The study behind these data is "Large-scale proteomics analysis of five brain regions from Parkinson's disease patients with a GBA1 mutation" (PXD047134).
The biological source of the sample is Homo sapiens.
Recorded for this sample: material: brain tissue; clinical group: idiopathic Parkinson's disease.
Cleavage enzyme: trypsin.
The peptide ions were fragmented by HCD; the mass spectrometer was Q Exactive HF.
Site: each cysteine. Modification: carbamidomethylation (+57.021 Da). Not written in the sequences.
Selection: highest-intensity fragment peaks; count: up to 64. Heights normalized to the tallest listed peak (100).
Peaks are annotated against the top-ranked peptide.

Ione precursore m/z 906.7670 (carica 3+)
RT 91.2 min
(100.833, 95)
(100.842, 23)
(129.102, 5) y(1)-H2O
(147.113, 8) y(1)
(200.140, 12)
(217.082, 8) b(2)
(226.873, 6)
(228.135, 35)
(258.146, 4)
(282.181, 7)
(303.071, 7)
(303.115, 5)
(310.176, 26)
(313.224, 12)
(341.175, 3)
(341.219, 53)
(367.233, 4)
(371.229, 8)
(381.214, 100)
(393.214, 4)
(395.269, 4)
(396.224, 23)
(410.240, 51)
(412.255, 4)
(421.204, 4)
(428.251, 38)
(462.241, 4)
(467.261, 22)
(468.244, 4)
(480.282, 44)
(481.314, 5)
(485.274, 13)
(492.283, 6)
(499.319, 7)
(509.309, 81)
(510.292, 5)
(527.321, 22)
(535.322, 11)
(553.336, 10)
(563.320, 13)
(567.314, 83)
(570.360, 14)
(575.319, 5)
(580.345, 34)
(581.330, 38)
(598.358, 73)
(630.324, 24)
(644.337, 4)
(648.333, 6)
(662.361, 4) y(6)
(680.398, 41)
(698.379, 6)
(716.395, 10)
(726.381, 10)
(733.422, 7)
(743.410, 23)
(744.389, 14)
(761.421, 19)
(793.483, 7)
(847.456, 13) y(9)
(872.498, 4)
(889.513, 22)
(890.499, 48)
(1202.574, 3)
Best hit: SEVPERPNNCYAGPSNVGAGSLDISK [toss-up, 60%]
Precursor neutral mass: 2717.279 Da